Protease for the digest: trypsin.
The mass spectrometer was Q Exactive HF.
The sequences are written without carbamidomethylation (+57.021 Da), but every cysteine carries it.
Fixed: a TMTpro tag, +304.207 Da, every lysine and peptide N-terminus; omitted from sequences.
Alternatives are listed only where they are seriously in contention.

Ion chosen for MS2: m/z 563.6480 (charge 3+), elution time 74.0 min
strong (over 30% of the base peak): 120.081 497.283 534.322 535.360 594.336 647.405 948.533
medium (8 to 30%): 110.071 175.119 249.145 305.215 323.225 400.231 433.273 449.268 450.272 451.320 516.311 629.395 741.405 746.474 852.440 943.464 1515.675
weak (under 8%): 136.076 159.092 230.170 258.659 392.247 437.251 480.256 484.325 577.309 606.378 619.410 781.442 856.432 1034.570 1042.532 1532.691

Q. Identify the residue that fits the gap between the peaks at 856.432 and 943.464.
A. A residue mass of 87.032, that of serine (S), matches the observed gap of 87.032.

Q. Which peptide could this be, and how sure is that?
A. QTLVSDFPPPAGR [near certain, 99%]

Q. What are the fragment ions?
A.
175.119,y1 +R
400.231,y4 +PAG
497.283,y5 +P
249.145,y5²⁺
594.336,y6 +P
741.405,y7 +F
856.432,y8 +D
943.464,y9 +S
1042.532,y10 +V
433.273,b1 +Q
534.322,b2 +T
647.405,b3 +L
746.474,b4 +V
948.533,b6 +SD
480.256,y5-NH3
577.309,y6-NH3
516.311,b2-H2O
629.395,b3-H2O
619.410,a3
120.081,immonium F
305.215,intact tag

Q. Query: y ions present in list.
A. y1, y4, y5, y6, y7, y8, y9 and y10.

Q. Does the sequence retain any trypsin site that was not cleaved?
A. None were missed.

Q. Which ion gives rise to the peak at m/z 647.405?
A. Ion b3 is the peak at m/z 647.405: the first 3 residues (QTL), charge 1+.